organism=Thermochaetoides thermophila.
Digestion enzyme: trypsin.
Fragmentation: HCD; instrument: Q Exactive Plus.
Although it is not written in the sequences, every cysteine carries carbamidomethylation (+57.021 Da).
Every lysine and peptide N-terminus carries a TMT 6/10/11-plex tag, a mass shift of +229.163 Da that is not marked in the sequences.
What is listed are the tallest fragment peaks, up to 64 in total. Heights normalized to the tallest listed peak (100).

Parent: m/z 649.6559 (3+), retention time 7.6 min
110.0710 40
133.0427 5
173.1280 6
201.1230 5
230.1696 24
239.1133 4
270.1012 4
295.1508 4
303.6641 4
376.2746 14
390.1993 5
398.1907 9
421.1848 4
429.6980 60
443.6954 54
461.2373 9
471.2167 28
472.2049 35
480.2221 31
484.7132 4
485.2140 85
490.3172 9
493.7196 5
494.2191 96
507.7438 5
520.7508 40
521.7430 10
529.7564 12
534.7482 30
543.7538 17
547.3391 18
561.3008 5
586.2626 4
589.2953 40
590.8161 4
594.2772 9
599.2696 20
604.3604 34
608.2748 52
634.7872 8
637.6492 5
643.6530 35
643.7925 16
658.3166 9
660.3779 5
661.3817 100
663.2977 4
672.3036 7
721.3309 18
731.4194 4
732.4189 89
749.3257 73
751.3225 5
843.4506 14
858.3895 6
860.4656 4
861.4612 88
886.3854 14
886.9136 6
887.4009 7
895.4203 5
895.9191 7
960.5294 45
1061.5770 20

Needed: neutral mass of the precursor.
1945.946 Da [(m/z − 1.00728) × 3].

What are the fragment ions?
376.2746 [y1 +K], 490.3172 [y2 +N], 547.3391 [y3 +G], 604.3604 [y4 +G], 661.3817 [y5 +G], 732.4189 [y6 +A], 861.4612 [y7 +E], 960.5294 [y8 +V], 1061.5770 [y9 +T], 390.1993 [b1 +C], 461.2373 [b2 +A], 589.2953 [b3 +Q], 749.3257 [b4 +C], 886.3854 [b5 +H], 443.6954 [b5^2], 494.2191 [b6^2 +T], 543.7538 [b7^2 +V], 608.2748 [b8^2 +E], 643.7925 [b9^2 +A], 672.3036 [b10^2 +G], 843.4506 [y7-H2O], 590.8161 [y10-H2O^2], 485.2140 [b6-H2O^2], 534.7482 [b7-H2O^2], 599.2696 [b8-H2O^2], 634.7872 [b9-H2O^2], 663.2977 [b10-H2O^2], 561.3008 [a3], 721.3309 [a4], 858.3895 [a5], 643.6530 [prec-H2O^3], 173.1280 [int. TV-CO], 201.1230 [int. TV], 239.1133 [int. HT], 110.0710 [imm(H)], 133.0427 [imm(C(cam))], 230.1696 [intact tag]

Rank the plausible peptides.
CAQCHTVEAGGGNK (prob. 99%)

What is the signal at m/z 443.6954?
The ion observed at m/z 443.6954 is b5^2. It represents the first 5 residues (CAQCH), charge 2+.

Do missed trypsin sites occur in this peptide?
No missed cleavages.

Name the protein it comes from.
Cytochrome c (CTHT_0002850, G0RZG2, Chaetomium thermophilum), residues 19 to 32.